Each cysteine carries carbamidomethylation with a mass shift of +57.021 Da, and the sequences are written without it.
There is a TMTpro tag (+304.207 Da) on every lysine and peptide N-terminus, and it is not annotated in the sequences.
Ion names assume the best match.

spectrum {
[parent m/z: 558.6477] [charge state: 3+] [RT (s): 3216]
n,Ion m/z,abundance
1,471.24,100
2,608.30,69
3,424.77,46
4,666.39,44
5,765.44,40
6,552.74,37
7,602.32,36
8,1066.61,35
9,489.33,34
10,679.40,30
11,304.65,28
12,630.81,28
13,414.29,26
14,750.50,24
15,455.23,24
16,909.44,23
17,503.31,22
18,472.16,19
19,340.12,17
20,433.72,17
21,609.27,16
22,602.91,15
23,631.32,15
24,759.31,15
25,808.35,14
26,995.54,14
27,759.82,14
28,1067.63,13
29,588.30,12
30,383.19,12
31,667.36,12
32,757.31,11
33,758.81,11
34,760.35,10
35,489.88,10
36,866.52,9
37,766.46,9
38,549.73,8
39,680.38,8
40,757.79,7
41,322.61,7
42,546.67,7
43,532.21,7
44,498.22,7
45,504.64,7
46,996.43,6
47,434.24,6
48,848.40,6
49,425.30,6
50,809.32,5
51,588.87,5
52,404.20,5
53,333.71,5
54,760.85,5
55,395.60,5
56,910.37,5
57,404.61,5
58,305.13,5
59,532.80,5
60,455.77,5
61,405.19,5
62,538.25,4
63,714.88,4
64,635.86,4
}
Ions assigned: 304.65 [y6(2+)]; 340.12 [y7(2+)]; 404.20 [b1]; 404.61 [y8(2+)]; 414.29 [y4]; 455.23 [y9(2+)]; 471.24 [y5]; 472.16 [y5+i]; 489.33 [b6-H2O(2+)]; 498.22 [b6(2+)]; 503.31 [b2]; 552.74 [p-H2O(3+)]; 602.32 [b8(2+)]; 608.30 [y6]; 609.27 [y6+i]; 630.81 [b9(2+)]; 635.86 [y12(2+)]; 666.39 [b3]; 667.36 [b3+i]; 679.40 [y7 or b10(2+)]; 714.88 [b11(2+)]; 750.50 [b12(2+)]; 765.44 [b4]; 766.46 [b4+i]; 808.35 [y8]; 809.32 [y8+i]; 866.52 [b5]; 909.44 [y9]; 910.37 [y9+i]; 995.54 [b6]; 996.43 [b6+i]; 1066.61 [b7]; 1067.63 [b7+i]
Likeliest peptide: VVYVTEAHGPAAR (very high, 99%)
PTMs: only the fixed ones
Molecular formula: C69[13C]7H121N19[15N]2O21
Calculated monoisotopic mass: 1672.9221 Da
Matched intensity: 72%
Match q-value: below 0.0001
Taxon: Streptomyces formicae
Order not fixed by the main ion series: P10-A11

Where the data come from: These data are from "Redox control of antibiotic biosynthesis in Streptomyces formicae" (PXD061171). The sample was sourced from Streptomyces formicae. Recorded for this sample: material: whole-cell biomass; medium: SFM agar; time: 5 days growth. The peptides result from digestion with trypsin. MS2 spectra: CID, acquired on Orbitrap Eclipse. MS2 resolution: low (0.5 m/z tolerance).